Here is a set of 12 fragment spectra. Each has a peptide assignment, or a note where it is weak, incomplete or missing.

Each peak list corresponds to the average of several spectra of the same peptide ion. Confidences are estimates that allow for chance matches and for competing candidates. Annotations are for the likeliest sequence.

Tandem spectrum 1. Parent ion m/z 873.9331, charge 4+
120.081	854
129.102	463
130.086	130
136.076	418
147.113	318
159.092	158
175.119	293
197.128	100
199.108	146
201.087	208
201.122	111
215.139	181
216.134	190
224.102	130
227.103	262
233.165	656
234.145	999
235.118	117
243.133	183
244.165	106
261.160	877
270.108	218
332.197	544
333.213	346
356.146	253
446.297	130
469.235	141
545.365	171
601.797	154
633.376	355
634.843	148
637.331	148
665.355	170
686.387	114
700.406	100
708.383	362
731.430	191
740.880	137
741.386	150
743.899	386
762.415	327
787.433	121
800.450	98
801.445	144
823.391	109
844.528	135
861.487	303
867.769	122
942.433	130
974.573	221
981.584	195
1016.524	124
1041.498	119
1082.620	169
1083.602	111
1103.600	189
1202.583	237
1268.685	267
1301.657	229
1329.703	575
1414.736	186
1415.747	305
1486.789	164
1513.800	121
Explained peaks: 120.081 -> immonium F, 136.076 -> immonium Y, 201.122 -> y2-H2O, 233.165 -> a2, 261.160 -> b2, 332.197 -> b3, 601.797 -> b11++, 1016.524 -> b9, 1202.583 -> b11, 1301.657 -> b12, 1414.736 -> b13, 1415.747 -> b13 iso1, 1513.800 -> b14
Best match: FLAFGETHLADVLVSKQYHEANNM(ox)TDALAALS - 0.90
PTMs: oxidation on M24

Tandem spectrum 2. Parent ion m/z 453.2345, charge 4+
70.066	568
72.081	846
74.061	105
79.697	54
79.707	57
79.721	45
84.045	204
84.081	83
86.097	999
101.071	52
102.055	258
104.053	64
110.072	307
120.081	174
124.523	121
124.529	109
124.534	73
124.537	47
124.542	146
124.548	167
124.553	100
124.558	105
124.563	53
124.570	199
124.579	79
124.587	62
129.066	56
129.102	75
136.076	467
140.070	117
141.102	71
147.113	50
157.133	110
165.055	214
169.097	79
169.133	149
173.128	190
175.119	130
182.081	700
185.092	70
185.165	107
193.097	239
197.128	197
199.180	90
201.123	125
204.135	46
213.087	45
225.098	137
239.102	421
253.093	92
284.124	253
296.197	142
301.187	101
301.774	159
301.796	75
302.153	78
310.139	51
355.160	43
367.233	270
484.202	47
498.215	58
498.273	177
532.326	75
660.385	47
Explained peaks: 70.066 -> immonium P, 72.081 -> immonium V, 74.061 -> immonium T, 84.045 -> immonium E-H2O, 86.097 -> immonium L/I, 101.071 -> immonium Q, 102.055 -> a1, 104.053 -> immonium M, 110.072 -> immonium H, 175.119 -> y1, 213.087 -> b2-H2O, 284.124 -> PAD internal, 310.139 -> b3-H2O, 355.160 -> PADA internal, 484.202 -> PADAE internal, 532.326 -> y4, 660.385 -> y5
Best match: ETPADAEVISHQLMLR - 0.60

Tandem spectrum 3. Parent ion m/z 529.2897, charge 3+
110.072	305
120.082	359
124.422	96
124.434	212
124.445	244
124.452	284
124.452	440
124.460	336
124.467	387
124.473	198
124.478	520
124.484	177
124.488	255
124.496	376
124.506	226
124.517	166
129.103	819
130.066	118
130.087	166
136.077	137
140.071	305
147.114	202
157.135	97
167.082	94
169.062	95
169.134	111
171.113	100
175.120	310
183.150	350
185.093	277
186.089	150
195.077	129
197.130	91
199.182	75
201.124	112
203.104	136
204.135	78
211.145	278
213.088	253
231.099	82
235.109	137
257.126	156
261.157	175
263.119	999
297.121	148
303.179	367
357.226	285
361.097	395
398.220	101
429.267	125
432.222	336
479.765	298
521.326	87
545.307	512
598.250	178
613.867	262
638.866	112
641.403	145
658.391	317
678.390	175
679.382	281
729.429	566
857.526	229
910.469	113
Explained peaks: 175.120 -> y1, 203.104 -> a2, 213.088 -> b2-H2O, 231.099 -> b2, 257.126 -> GQA internal, 303.179 -> y2, 429.267 -> y7++, 432.222 -> y3, 521.326 -> y9++, 545.307 -> y4, 598.250 -> b6-H2O, 613.867 -> y11++, 658.391 -> y5, 678.390 -> y12++, 729.429 -> y6, 857.526 -> y7, 910.469 -> b9-H2O
Best match: ETEGQALKALIEQR - 0.99
PTMs: none; Taxon: Escherichia coli

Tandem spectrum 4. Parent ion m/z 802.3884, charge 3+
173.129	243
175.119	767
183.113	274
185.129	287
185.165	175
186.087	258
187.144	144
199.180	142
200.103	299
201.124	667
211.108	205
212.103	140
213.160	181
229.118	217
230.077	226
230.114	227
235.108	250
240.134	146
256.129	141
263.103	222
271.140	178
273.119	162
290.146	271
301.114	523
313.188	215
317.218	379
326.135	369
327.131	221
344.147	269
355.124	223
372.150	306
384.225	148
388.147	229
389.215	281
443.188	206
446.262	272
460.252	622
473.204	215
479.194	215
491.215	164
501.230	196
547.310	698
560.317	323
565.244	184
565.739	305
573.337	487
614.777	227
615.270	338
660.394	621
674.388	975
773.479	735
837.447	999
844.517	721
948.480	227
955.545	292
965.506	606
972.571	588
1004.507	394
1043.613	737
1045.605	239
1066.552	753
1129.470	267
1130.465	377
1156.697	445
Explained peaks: 175.119 -> y1, 201.124 -> a2, 211.108 -> b2-H2O, 229.118 -> b2, 273.119 -> y2-NH3, 290.146 -> y2, 326.135 -> b3-H2O, 344.147 -> b3, 389.215 -> y3, 460.252 -> y4, 473.204 -> b4-H2O, 491.215 -> b4, 573.337 -> y5, 674.388 -> y6, 837.447 -> y7, 948.480 -> y8-NH3, 965.506 -> y8, 1066.552 -> y9
Best match: EVDFFSIGTN(deam)DLTQYTLAVDR - 0.99
PTMs: deamidation on N10; Taxon: Escherichia coli

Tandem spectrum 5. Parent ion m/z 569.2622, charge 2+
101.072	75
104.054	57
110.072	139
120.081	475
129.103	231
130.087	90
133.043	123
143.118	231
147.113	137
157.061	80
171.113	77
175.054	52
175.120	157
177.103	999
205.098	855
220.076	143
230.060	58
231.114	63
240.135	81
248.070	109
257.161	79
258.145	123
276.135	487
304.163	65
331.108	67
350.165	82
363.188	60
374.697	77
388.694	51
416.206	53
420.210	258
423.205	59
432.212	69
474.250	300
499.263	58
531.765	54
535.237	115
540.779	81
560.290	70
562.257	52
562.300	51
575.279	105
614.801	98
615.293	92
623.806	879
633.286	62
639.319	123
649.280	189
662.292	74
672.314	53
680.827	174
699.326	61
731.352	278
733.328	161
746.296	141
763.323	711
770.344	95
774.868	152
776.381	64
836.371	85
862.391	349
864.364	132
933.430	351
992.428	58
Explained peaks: 120.081 -> immonium F, 129.103 -> y1-H2O, 130.087 -> y1-NH3, 143.118 -> AV-CO internal, 147.113 -> y1, 171.113 -> AV internal, 177.103 -> a2, 205.098 -> b2, 258.145 -> y2-H2O, 276.135 -> b3, 363.188 -> y3, 420.210 -> y4, 535.237 -> y5, 649.280 -> y6, 746.296 -> y7-NH3, 763.323 -> y7, 933.430 -> y9
Best match: GFAVNNDGSEK - 0.99
PTMs: none

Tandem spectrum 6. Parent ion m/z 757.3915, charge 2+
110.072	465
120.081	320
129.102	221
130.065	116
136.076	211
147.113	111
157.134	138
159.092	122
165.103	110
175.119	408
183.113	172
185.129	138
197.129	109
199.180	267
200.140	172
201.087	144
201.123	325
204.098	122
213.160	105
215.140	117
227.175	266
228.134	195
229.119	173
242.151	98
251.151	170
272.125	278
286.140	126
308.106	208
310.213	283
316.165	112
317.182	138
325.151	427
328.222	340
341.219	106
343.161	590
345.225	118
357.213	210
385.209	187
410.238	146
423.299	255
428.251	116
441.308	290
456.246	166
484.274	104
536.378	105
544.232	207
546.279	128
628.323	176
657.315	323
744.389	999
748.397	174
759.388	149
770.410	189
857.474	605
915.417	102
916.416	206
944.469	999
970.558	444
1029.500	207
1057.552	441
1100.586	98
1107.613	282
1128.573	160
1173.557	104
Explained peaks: 159.092 -> immonium W, 175.119 -> y1, 201.123 -> a2, 229.119 -> b2, 546.279 -> y4, 628.323 -> y5-NH3, 759.388 -> y6, 944.469 -> y8, 1057.552 -> y9
Best match: EVN(deam)LLGQNVNAWR - 0.98
PTMs: deamidation on N3; Taxon: Escherichia coli

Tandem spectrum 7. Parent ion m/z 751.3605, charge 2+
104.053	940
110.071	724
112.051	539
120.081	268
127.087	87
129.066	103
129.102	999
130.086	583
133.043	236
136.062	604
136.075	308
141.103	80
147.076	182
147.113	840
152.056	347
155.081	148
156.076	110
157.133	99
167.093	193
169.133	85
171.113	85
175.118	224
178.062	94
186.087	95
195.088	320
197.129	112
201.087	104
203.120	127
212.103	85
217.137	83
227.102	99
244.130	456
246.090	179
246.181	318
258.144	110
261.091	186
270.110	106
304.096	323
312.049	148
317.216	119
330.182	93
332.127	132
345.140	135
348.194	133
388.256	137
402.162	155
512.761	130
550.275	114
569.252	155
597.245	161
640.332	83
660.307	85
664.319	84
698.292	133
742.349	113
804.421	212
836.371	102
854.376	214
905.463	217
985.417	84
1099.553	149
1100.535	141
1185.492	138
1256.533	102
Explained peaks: 104.053 -> immonium M, 110.071 -> immonium H, 129.102 -> y1-H2O, 130.086 -> y1-NH3, 147.113 -> y1, 167.093 -> GH-CO internal, 171.113 -> AV internal, 195.088 -> GH internal, 201.087 -> EA internal, 246.181 -> y2, 258.144 -> TGV internal, 261.091 -> ME internal, 304.096 -> b3, 317.216 -> y3, 332.127 -> MEA internal, 388.256 -> y4, 512.761 -> y10-H2O++, 550.275 -> y11++, 569.252 -> a6, 597.245 -> b6, 698.292 -> b7, 742.349 -> precursor-H2O++, 804.421 -> y8, 836.371 -> b9-H2O, 854.376 -> b9, 905.463 -> y9, 985.417 -> b10, 1099.553 -> y11, 1185.492 -> b12, 1256.533 -> b13
Best match: GDMVGHTGVMEAAVK - 0.99
PTMs: none; Taxon: Escherichia coli

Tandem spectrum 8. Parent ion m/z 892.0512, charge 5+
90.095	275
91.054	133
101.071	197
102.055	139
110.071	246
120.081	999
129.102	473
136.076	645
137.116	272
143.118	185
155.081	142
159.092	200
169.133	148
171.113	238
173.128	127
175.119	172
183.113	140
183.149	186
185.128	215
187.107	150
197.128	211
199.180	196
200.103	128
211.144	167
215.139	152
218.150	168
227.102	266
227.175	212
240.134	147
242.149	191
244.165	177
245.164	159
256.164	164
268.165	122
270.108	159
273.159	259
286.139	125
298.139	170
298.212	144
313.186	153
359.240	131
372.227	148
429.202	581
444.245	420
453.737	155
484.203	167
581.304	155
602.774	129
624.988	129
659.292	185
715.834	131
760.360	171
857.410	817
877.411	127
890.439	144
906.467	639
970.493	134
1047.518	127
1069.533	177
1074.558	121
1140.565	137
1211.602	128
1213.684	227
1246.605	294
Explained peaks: 102.055 -> immonium E, 110.071 -> immonium H, 120.081 -> immonium F, 129.102 -> y1-H2O, 136.076 -> immonium Y, 218.150 -> y2, 242.149 -> VAA internal, 273.159 -> SGK internal, 286.139 -> b3, 298.139 -> PEA internal, 444.245 -> y4, 453.737 -> b10++, 581.304 -> y5, 906.467 -> b10, 1069.533 -> y9, 1140.565 -> y10, 1211.602 -> y11
Best match: GDLPPGSGKPEMYASDLVTLLKEVADFDISVAAYPEVHPEAK - 0.60

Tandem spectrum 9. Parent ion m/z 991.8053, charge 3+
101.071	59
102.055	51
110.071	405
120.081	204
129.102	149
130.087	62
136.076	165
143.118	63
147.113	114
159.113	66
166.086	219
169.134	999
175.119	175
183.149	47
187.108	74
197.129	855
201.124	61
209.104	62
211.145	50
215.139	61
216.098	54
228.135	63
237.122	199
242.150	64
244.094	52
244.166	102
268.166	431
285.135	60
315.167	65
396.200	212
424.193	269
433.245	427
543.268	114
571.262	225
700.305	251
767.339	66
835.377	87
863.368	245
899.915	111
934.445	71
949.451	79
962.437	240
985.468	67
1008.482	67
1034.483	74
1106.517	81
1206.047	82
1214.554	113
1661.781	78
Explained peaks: 101.071 -> immonium Q, 102.055 -> immonium E, 110.071 -> immonium H, 120.081 -> immonium F, 136.076 -> immonium Y, 166.086 -> y1, 169.134 -> PV-CO internal, 183.149 -> IP-CO internal, 197.129 -> PV internal, 209.104 -> AH internal, 211.145 -> IP internal, 216.098 -> b3, 228.135 -> VAG internal, 237.122 -> y2, 242.150 -> GLA internal, 244.094 -> QD internal, 268.166 -> PVA internal, 285.135 -> HF internal, 396.200 -> a5, 424.193 -> b5, 433.245 -> y4, 543.268 -> a6, 571.262 -> b6, 700.305 -> b7, 835.377 -> a8, 863.368 -> b8, 899.915 -> b19++, 934.445 -> a9, 949.451 -> b20++, 962.437 -> b9, 1106.517 -> b23++, 1206.047 -> b25-NH3++, 1214.554 -> b25++, 1661.781 -> b18
Best match: GGTAHFEYVAGGASN(deam)GLAHVAQDSEIPVAF - 0.90
PTMs: deamidation on N15; Taxon: Escherichia coli

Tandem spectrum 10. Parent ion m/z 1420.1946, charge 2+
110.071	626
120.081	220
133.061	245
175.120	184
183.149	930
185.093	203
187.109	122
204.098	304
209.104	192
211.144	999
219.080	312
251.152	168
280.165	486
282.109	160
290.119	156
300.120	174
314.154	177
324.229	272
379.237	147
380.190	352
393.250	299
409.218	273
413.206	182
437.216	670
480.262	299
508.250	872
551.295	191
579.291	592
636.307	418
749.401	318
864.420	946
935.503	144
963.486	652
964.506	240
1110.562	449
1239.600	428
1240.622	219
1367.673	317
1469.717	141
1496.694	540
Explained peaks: 110.071 -> immonium H, 120.081 -> immonium F, 133.061 -> y1, 183.149 -> PL-CO internal, 185.093 -> SP internal, 187.109 -> SV internal, 204.098 -> y2, 209.104 -> HA internal, 211.144 -> PL internal, 219.080 -> SM internal, 251.152 -> IH internal, 282.109 -> DSP-H2O internal, 290.119 -> SMA internal, 300.120 -> DSP internal, 324.229 -> PLL internal, 380.190 -> EIH internal, 409.218 -> a4, 413.206 -> DSPL internal, 437.216 -> b4, 480.262 -> a5, 508.250 -> b5, 551.295 -> a6, 579.291 -> b6, 636.307 -> b7, 749.401 -> b8, 864.420 -> b9, 935.503 -> a10, 963.486 -> b10, 1110.562 -> b11, 1239.600 -> b12, 1240.622 -> b12 iso1, 1367.673 -> b13, 1496.694 -> b14
Best match: GEIHAAGLDVFEQEPLSVDSPLLSMAN - 0.99
PTMs: none; Taxon: Escherichia coli

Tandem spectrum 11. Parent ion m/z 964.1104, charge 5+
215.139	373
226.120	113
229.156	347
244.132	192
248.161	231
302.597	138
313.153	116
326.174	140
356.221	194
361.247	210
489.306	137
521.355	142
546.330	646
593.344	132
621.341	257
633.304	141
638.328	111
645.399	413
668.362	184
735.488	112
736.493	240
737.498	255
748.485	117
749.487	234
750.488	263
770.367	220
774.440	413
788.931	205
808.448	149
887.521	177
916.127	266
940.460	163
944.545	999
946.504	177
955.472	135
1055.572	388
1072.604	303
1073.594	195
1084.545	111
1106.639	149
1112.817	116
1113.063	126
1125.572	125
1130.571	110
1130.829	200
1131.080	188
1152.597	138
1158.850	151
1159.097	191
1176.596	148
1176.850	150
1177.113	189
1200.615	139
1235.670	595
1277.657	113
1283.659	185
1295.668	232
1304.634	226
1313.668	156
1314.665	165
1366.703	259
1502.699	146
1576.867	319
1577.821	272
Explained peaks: 248.161 -> y2, 313.153 -> PSGA internal, 356.221 -> LEL internal, 361.247 -> y3, 489.306 -> y4, 546.330 -> y5, 633.304 -> PLMYQ internal, 645.399 -> y6, 774.440 -> y7, 788.931 -> y14++, 887.521 -> y8, 944.545 -> y9, 1055.572 -> y10-NH3, 1072.604 -> y10, 1073.594 -> y10 iso1, 1235.670 -> y11, 1366.703 -> y12, 1576.867 -> y14
Best match: FGLYEDLAHSQRGVIIKLELPSGAGLTADSTPLMYQGLEVGQLTK - 0.90
PTMs: none; Taxon: Escherichia coli

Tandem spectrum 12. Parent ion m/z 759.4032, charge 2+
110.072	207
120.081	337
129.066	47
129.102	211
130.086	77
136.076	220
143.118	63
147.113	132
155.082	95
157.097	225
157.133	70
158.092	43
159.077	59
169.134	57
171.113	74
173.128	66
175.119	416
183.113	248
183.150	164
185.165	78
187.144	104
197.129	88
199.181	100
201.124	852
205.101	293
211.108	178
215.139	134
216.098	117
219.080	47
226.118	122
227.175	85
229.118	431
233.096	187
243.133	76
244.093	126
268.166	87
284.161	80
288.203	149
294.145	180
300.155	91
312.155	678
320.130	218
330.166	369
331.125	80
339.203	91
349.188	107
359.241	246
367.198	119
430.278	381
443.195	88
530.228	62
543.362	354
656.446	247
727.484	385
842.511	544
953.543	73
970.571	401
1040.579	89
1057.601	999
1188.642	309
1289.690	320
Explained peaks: 158.092 -> y1-NH3, 175.119 -> y1, 199.181 -> LL-CO internal, 201.124 -> a2, 205.101 -> TM-CO internal, 211.108 -> b2-H2O, 216.098 -> SQ internal, 219.080 -> MS internal, 227.175 -> LL internal, 229.118 -> b2, 233.096 -> TM internal, 244.093 -> QD internal, 288.203 -> y2, 300.155 -> DAL internal, 312.155 -> b3-H2O, 320.130 -> TMS internal, 330.166 -> b3, 331.125 -> SQD internal, 359.241 -> y3, 430.278 -> y4, 443.195 -> b4-H2O, 530.228 -> b5-H2O, 543.362 -> y5, 656.446 -> y6, 727.484 -> y7, 842.511 -> y8, 953.543 -> y9-NH3, 970.571 -> y9, 1040.579 -> y10-NH3, 1057.601 -> y10, 1188.642 -> y11, 1289.690 -> y12
Best match: EVTMSQDALLAALR - 0.99
PTMs: none; Taxon: Escherichia coli

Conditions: Taxon: Escherichia coli. Fragmentation was done with HCD.